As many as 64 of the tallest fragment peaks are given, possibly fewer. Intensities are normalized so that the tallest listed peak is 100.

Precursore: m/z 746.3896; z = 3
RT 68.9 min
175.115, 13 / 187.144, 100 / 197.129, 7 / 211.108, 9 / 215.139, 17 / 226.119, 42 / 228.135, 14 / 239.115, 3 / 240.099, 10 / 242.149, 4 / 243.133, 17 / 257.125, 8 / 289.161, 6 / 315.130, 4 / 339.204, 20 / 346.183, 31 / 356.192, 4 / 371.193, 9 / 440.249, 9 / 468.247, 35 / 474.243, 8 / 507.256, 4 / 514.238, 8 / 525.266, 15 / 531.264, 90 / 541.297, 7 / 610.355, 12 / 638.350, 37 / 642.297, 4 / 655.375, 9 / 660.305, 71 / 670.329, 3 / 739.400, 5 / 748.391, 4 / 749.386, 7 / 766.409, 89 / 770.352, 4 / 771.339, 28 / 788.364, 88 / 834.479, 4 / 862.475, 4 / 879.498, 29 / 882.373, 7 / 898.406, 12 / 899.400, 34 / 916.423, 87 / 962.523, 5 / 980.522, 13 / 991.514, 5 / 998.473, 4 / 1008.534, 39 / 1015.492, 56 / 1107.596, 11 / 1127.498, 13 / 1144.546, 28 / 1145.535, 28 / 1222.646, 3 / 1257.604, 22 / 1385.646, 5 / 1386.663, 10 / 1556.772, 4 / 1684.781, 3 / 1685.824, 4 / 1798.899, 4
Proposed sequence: TIPQLEGLQIEVQQEGQGNR
Confidence: very high, 98%
Modified residues: none | Formula: C94H157N29O34 | Theoretical neutral mass: 2236.1448 Da | Backbone bonds with an ion: 13 of 19 | Taxon: Sordaria macrospora | Peptide ends: one end was not made by the enzyme | Order not shown by the fragments: T1-I2, P3-Q4, L5-G7, L8-Q9, N19-R20
Annotation: 187.14 a2+; 197.13 b2-H2O+; 215.14 b2+; 226.12 internal-PQ; 228.14 internal-VQ; 242.15 internal-QL; 243.13 internal-LE; 257.13 internal-QQ; 289.16 y2+; 315.13 internal-QEG; 339.20 internal-IPQ; 346.18 y3+; 356.19 internal-VQQ; 371.19 internal-QLE; 440.25 b4+; 468.25 internal-PQLE; 474.24 y4+; 514.24 y5-NH3+; 525.27 internal-PQLEG; 531.26 y5+; 638.35 internal-PQLEGL; 642.30 y6-H2O+; 660.31 y6+; 739.40 b7+; 770.35 y7-H2O+; 771.34 y7-NH3+; 788.36 y7+; 834.48 b8-H2O+; 898.41 y8-H2O+; 899.40 y8-NH3+; 916.42 y8+; 962.52 b9-H2O+; 998.47 y9-NH3+; 1015.49 y9+; 1127.50 y10-NH3+; 1144.55 y10+; 1257.60 y11+

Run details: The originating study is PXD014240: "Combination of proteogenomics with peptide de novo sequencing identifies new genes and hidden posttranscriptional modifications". Sample from Sordaria macrospora. The sample: strain: R19027 (wild type); genotype: wild type; genome: PRJNA391581; material: mycelium; time: 7 days; medium: BMM liquid medium; method: trypsin digestion, pH 8. The proteins were cleaved with trypsin.